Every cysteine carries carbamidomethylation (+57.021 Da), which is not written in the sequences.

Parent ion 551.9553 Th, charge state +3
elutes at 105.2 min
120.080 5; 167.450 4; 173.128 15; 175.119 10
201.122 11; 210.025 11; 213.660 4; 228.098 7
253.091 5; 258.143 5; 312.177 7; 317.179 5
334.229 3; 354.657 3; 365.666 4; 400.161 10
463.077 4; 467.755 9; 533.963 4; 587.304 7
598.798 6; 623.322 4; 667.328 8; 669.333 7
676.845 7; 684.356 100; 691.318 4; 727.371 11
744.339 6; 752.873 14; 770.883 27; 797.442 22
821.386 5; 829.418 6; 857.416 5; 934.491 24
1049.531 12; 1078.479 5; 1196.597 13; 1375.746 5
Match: ISTGVFDHLPFQHR
Est. probability: 99%
Modifications: none | Elemental formula: C76H112N22O20 | Error: +1.1 ppm | Bond coverage: 11 of 13 | Neutral mass: 1652.844 Da | Cleavage: one end was not made by the enzyme | Order not shown by the fragments: G4-V5, F11-Q12
Fragment annotation:
m/z 175.119: y1
m/z 312.177: y2
m/z 587.304: y4
m/z 684.356: y5
m/z 797.442: y6
m/z 934.491: y7
m/z 467.755: y7^2
m/z 1049.531: y8
m/z 1196.597: y9
m/z 598.798: y9^2
m/z 676.845: y11^2
m/z 727.371: y12^2
m/z 770.883: y13^2
m/z 201.122: b2
m/z 857.416: b8
m/z 667.328: y5-17
m/z 173.128: a2
m/z 829.418: a8
m/z 253.091: int(DH)
m/z 258.143: int(TGV)
m/z 400.161: int(FDH)
m/z 120.080: immonium F

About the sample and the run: Species in the dataset: Leishmania tarentolae and Trypanosoma cruzi cruzi. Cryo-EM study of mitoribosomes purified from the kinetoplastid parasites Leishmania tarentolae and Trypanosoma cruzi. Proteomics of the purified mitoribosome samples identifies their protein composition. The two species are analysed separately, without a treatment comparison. Peptides were generated by digestion with trypsin. Acquisition was done on Q Exactive.